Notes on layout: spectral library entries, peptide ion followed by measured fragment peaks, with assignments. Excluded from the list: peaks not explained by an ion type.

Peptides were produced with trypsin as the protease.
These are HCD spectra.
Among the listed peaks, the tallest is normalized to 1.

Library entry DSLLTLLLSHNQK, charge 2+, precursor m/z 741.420
101.072;0.11 = immonium Q
129.102;0.25 = y1-H2O
147.111;0.19 = y1
298.139;0.61 = b3-H2O
316.149;0.71 = b3
389.218;0.37 = y3
512.274;0.32 = b5-H2O
526.271;0.27 = y4
530.291;0.31 = b5
613.309;0.53 = y5
709.368;0.28 = y6-NH3
726.388;0.90 = y6
839.460;0.72 = y7
952.573;0.60 = y8
1053.589;1.00 = y9
ID confidence: 98%

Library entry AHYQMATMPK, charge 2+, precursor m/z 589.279
84.081;0.05 = immonium K-NH3
110.071;0.12 = immonium H
129.102;0.39 = y1-H2O
130.086;0.12 = y1-NH3
136.075;0.07 = immonium Y
147.113;0.17 = y1
181.108;0.21 = a2
209.103;1.00 = b2
226.155;0.10 = y2-H2O
244.165;0.57 = y2
372.165;0.10 = b3
500.222;0.09 = b4
553.760;0.17 = y9 2+
678.333;0.12 = y6
916.380;0.12 = b8-H2O
969.458;0.57 = y8
ID confidence: 99%

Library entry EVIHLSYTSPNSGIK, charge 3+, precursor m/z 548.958
102.055;0.05 = a1
129.101;0.18 = y1-H2O
136.074;0.37 = immonium Y
147.112;0.20 = y1
201.123;0.22 = a2
308.176;0.36 = y6 2+
404.253;0.14 = y4
461.247;0.14 = b4-H2O
518.284;0.14 = y5
574.340;0.13 = b5-H2O
615.352;1.00 = y6
661.367;0.33 = b6-H2O
679.375;0.18 = b6
702.380;0.39 = y7
803.424;0.18 = y8
ID confidence: 99%